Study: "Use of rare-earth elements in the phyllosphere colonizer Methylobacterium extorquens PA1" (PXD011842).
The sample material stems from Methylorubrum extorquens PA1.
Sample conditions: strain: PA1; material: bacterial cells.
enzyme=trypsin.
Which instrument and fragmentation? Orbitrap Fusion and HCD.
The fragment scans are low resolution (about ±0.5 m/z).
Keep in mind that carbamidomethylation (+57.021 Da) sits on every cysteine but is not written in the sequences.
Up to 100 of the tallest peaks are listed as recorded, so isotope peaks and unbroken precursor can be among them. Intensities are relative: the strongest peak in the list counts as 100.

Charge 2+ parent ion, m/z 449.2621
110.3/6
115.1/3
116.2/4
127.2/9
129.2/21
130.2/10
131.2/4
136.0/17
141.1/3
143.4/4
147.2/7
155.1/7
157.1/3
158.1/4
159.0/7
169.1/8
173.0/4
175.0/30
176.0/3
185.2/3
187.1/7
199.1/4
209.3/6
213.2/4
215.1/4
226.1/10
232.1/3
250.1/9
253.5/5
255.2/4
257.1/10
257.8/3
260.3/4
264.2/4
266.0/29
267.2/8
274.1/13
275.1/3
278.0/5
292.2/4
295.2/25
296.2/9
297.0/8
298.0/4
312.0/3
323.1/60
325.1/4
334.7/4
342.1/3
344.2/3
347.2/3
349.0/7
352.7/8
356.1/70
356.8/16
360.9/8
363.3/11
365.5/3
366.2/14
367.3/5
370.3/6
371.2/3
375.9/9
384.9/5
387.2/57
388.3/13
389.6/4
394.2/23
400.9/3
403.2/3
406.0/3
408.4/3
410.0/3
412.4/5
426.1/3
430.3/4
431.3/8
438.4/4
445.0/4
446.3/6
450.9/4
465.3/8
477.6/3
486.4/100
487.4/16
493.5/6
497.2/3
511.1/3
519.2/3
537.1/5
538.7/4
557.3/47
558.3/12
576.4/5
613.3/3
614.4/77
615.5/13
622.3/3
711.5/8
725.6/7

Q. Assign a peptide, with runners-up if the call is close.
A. EGPGAVLVR [0.99]

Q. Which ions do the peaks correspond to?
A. y1 175.0, y2 274.1, y3 387.2, y4 486.4, y5 557.3, y6 614.4, y7 711.5, y7²⁺ 356.1, b2 187.1, b6 511.1, y2-NH3 257.1, b2-H2O 169.1, b3-H2O 266.0, b4-H2O 323.1, b5-H2O 394.2, a2 159.0, y3 isotope 388.3, y4 isotope 487.4, y5 isotope 558.3, y6 isotope 615.5

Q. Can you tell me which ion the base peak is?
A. The m/z 486.4 peak is y4, meaning the last 4 residues (VLVR), charge 1+.